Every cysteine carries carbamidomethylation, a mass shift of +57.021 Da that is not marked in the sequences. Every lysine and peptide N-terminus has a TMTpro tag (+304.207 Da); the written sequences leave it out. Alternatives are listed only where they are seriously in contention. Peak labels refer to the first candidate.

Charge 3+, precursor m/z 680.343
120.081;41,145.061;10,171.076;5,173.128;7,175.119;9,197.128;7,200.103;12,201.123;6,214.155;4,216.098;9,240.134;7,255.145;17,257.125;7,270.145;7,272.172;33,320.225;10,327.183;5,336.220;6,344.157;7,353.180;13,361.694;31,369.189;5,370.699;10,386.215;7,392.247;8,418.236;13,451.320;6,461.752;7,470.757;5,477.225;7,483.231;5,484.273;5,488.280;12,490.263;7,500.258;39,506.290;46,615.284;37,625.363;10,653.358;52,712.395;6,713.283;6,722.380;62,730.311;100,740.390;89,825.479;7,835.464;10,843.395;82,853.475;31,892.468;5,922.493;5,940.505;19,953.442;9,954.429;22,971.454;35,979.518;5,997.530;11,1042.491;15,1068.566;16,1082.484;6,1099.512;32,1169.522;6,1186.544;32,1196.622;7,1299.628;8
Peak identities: 175.12 is y1 +R | 272.17 is y2 +P | 386.22 is y3 +N | 500.26 is y4 +N | 615.28 is y5 +D | 730.31 is y6 +D | 843.40 is y7 +I | 971.45 is y8 +Q | 1042.49 is y9 +A | 1099.51 is y10 +G | 1186.54 is y11 +S | 1299.63 is y12 +L | 392.25 is b1 +S | 506.29 is b2 +N | 653.36 is b3 +F | 740.39 is b4 +S | 853.48 is b5 +L | 940.51 is b6 +S | 997.53 is b7 +G | 1068.57 is b8 +A | 1196.62 is b9 +Q | 255.15 is y2-NH3 | 369.19 is y3-NH3 | 483.23 is y4-NH3 | 713.28 is y6-NH3 | 953.44 is y8-H2O | 954.43 is y8-NH3 | 477.23 is y8-H2O(2+) | 1082.48 is y10-NH3 | 1169.52 is y11-NH3 | 488.28 is b2-H2O | 722.38 is b4-H2O | 835.46 is b5-H2O | 922.49 is b6-H2O | 979.52 is b7-H2O | 625.36 is a3 | 712.40 is a4 | 825.48 is a5 | 145.06 is SG internal | 173.13 is SL-CO internal | 200.10 is AQ internal | 201.12 is SL internal | 216.10 is SGA internal | 257.13 is GAQ internal | 344.16 is SGAQ internal | 120.08 is imm(F)
Call: SNFSLSGAQIDDNNPR (high, 99%)
Monoisotopic mass: 2038.0040 Da
Share of listed intensity explained: 87%
Bond coverage: 15 of 15
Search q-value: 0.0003
Protein: Dihydropyrimidinase-related protein 1 (Crmp1, P97427)
Organism: Mus musculus
Precursor neutral mass: 2038.007 Da
Cleavage: one end was not made by the enzyme
Residues the ladder does not order: none

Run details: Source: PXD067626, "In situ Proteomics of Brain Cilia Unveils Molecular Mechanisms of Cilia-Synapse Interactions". Source organism: Mus musculus. Digested with trypsin. The fragments were produced by HCD.